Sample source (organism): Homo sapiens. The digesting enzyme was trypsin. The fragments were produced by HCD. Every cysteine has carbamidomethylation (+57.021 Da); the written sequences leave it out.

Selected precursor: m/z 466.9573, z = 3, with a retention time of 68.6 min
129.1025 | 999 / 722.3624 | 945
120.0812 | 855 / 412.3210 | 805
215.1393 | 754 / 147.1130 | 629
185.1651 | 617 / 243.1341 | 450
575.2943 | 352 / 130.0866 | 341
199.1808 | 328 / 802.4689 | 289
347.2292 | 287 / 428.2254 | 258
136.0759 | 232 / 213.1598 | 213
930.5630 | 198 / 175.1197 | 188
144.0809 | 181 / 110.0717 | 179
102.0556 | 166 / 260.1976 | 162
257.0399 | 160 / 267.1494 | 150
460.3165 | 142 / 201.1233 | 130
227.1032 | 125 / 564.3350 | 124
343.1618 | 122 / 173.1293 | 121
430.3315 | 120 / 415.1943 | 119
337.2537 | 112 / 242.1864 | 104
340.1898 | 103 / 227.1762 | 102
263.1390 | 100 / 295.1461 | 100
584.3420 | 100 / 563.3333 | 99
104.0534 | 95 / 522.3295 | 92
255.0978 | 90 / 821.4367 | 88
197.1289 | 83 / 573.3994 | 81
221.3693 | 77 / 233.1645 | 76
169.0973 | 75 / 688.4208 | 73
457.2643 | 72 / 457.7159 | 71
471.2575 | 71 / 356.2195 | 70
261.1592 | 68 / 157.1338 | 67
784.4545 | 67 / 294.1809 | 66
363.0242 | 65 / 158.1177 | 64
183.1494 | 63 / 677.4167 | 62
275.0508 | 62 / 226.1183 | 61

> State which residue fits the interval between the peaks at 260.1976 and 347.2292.
The spacing of 87.0316 matches serine (S), whose residue mass is 87.0320.

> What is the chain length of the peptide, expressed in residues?
12 residues in total.

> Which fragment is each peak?
* 147.11 = y1 +K
* 260.20 = y2 +I
* 347.23 = y3 +S
* 460.32 = y4 +I
* 573.40 = y5 +L
* 688.42 = y6 +D
* 802.47 = y7 +N
* 930.56 = y8 +K
* 522.33 = y9++ +L
* 243.13 = b2 +LE
* 356.22 = b3 +L
* 129.10 = y1-H2O
* 130.09 = y1-NH3
* 242.19 = y2-H2O
* 784.45 = y7-H2O
* 215.14 = a2
* 343.16 = int NDL
* 471.26 = int LKND
* 102.06 = Imm-E

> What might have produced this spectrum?
LELLKNDLISIK, confident

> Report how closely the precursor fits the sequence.
The calculated m/z equals 466.9571; accordingly, the error equals +0.5 ppm.

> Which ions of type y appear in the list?
y1, y2, y3, y4, y5, y6, y7, y8 and y9.